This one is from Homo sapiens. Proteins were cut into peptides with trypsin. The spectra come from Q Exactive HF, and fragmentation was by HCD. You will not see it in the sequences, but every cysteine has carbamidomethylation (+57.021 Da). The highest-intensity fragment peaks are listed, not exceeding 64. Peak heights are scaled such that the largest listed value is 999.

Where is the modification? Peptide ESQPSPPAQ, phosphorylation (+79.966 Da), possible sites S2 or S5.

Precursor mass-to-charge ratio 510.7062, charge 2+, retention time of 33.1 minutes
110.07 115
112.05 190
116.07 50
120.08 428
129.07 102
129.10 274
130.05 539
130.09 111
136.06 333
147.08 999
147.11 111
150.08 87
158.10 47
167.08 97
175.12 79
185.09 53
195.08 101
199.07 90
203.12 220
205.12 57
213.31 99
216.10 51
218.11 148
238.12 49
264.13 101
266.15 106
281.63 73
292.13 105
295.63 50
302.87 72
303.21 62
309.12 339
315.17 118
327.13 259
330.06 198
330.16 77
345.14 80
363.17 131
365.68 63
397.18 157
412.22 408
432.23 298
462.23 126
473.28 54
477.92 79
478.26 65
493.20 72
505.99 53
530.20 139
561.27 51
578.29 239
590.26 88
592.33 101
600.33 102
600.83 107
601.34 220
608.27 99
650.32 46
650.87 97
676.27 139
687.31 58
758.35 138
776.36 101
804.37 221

A modification at S5 accounts for b3 at 345.14 and y6 at 676.27, whereas one at S2 does not. S5 carries the modification: ESQPS(+79.97)PPAQ.

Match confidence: 98%
Matched peaks:
y1-H2O: 129.07
y1-NH3: 130.05
y1: 147.08
b2-H2O: 199.07
y2: 218.11
internal-PPA: 266.15
y3: 315.17
b3-H2O: 327.13
b3: 345.14
y4: 412.22
internal-PS(+79.97)PPA: 530.20
y6-H3PO4: 578.29
b6-H3PO4: 608.27
y6: 676.27
b8-H3PO4: 776.36